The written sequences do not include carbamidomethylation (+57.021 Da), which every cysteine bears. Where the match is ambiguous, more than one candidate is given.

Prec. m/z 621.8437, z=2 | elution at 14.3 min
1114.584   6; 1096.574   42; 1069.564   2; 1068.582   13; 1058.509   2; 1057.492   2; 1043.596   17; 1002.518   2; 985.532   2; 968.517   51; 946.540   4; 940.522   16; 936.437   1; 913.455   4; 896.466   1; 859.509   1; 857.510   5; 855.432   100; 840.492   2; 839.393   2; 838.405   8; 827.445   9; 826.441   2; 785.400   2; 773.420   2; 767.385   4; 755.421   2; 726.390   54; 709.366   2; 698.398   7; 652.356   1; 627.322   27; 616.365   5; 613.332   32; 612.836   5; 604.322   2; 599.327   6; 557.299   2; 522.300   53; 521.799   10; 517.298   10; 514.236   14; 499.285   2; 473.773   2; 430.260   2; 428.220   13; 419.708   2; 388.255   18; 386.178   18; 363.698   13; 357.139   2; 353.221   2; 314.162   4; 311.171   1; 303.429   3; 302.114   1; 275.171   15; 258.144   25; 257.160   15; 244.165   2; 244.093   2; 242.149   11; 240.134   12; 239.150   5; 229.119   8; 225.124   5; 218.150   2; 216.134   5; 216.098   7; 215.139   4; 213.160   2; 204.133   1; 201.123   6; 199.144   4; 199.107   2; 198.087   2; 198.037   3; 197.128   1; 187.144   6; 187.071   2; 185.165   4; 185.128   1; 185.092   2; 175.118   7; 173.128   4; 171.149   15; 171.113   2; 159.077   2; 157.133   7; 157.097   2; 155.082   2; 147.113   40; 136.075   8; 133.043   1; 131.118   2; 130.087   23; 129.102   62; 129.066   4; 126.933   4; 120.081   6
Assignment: RNDQIVELQK
Chance of being right: 0.99
Chemical formula: C52H91N17O18; Monoisotopic mass: 1241.6728 Da; Error: +0.0 ppm; Bond coverage: 7 of 9; Observed mass: 1241.673 Da; Order not fixed by the main ion series: R1-D3
Explained peaks:
129.102 y1-H2O
130.087 y1-NH3
147.113 y1
185.165 int. IV-CO
201.123 int. VE-CO
213.160 int. IV
216.098 int. DQ-CO
229.119 int. VE
242.149 int. QI
244.093 int. DQ
257.160 y2-H2O
258.144 y2-NH3
275.171 y2
314.162 b5++
363.698 b6++
386.178 b3
388.255 y3
419.708 b7-NH3++
428.220 b7++
499.285 y4-H2O
514.236 b4
517.298 y4
599.327 a5
612.836 p-H2O++
613.332 p-NH3++
616.365 y5
627.322 b5
698.398 a6
709.366 b6-NH3
726.390 b6
838.405 b7-NH3
855.432 b7
857.510 y7
940.522 a8
968.517 b8
1068.582 a9
1096.574 b9

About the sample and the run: The protein sample was treated with trypsin for digestion. Fragmentation: HCD.